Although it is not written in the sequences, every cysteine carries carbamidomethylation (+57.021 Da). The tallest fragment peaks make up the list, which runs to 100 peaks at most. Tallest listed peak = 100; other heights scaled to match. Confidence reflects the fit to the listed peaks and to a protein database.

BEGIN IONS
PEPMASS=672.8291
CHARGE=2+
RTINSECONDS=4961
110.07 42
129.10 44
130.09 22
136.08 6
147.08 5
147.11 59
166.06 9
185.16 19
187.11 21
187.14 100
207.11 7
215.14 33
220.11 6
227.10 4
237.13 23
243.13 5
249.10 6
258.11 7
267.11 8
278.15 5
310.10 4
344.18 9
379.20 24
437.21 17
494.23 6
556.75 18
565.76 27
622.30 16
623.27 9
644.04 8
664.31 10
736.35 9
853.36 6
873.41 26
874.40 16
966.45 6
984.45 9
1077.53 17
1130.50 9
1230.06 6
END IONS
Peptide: TLEQHLEDTMK
Probability correct: 99%
Other possibilities: none
Mods: none; Calculated monoisotopic mass: 1343.6391 Da; Matched intensity: 75%; From protein: Ragulator complex protein LAMTOR5 (LAMTOR5, O43504); Observed mass: 1343.644 Da; Residues whose order the peaks leave open: none
Marked peaks:
* 147.11 = y1
* 278.15 = y2
* 379.20 = y3
* 494.23 = y4
* 623.27 = y5
* 736.35 = y6
* 873.41 = y7
* 437.21 = y7++
* 1130.50 = y9
* 565.76 = y9++
* 622.30 = y10++
* 215.14 = b2
* 344.18 = b3
* 966.45 = b8
* 129.10 = y1-H2O
* 130.09 = y1-NH3
* 984.45 = y8-NH3
* 556.75 = y9-H2O++
* 187.14 = a2
* 664.31 = prec-NH3++
* 243.13 = int LE
* 258.11 = int EQ
* 110.07 = immonium H

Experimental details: This sample is of Homo sapiens origin. Experimental condition: material: colorectal tissue, microdissected cells (FFPE); clinical group: adenoma. Fragmentation technique: HCD.